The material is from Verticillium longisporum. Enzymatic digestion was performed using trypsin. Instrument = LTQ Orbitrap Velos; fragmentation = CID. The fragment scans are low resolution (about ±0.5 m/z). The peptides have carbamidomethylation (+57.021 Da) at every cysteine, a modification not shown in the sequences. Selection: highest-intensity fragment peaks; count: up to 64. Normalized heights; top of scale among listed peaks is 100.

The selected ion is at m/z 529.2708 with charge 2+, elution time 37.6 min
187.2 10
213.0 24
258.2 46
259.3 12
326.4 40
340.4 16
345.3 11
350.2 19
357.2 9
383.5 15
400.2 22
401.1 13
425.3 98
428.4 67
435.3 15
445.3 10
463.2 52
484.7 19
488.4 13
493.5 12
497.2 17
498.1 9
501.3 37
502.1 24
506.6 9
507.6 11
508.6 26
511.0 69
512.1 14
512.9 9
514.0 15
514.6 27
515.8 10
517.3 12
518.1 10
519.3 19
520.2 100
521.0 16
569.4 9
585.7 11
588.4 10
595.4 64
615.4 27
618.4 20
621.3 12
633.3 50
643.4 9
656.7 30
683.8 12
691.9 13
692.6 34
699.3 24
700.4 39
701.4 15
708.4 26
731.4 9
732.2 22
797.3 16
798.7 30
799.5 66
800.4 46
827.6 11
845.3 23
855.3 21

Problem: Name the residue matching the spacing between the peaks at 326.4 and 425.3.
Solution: Subtraction gives 98.9, which matches the residue mass of valine (V) (99.1).

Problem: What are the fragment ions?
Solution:
  213.0 y2
  326.4 y3
  350.2 b3
  425.3 y4
  428.4 y8^2+
  435.3 a4
  445.3 b4-18
  463.2 b4
  595.4 y6
  615.4 b6-18
  633.3 b6
  708.4 y7
  827.6 b8-18

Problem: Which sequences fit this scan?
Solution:
1. SDM(+15.99)LGIVIGH (0.99)

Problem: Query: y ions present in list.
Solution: y2, y3, y4, y6, y7 and y8.

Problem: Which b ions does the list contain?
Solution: b3, b4 and b6.

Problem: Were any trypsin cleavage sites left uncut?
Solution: There are none.